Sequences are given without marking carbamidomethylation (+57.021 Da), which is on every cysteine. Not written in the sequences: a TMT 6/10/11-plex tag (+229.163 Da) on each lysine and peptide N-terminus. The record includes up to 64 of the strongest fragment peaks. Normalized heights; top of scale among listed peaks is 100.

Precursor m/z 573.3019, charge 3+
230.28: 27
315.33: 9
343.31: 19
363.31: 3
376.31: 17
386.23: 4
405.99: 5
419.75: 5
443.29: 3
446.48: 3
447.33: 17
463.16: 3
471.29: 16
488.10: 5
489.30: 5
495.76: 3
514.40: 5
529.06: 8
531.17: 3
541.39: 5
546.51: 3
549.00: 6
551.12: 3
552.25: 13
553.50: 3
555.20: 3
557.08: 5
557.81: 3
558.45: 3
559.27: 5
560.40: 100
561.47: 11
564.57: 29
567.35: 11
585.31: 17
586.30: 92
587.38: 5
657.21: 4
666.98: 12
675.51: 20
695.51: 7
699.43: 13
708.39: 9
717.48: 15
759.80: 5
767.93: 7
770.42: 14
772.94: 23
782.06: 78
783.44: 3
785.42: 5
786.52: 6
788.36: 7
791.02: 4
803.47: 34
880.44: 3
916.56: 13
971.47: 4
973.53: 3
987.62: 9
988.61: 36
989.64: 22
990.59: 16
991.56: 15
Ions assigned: y(7)+ (880.44), b(2)+ (514.40), b(8)++ (585.31), b(10)++ (717.48), b(11)++ (782.06), y(4)-H2O+ (531.17), b(11)-H2O++ (772.94), y(11)++ or b(9)++ (666.98), b(4)-NH3+ or b(10)-H2O++ (708.39), precursor-H2O+++ (567.35)
Call: RQNPISMLYTEH
Confidence in the match: very likely, 95%
Theoretical neutral mass: 1716.8820 Da
Precursor mass error: +1.1 ppm
Share of listed intensity explained: 21%
Source protein: Calnexin (PAPYR_413, A0ABQ8UVM9)
Species: Paratrimastix pyriformis
Neutral mass: 1716.884 Da
Residues whose order the peaks leave open: R1-Q2, N3-I5, S6-L8, Y9-T10

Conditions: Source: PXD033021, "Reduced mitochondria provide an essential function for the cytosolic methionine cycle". Organism: Paratrimastix pyriformis. The sample: material: cells; tmt channels: differential centrifugation subcellular fractions (LOPIT). The digesting enzyme was trypsin. Precursors were fragmented using CID; instrument: Orbitrap Fusion. Fragments were measured at unit resolution, so match them within 0.5 m/z.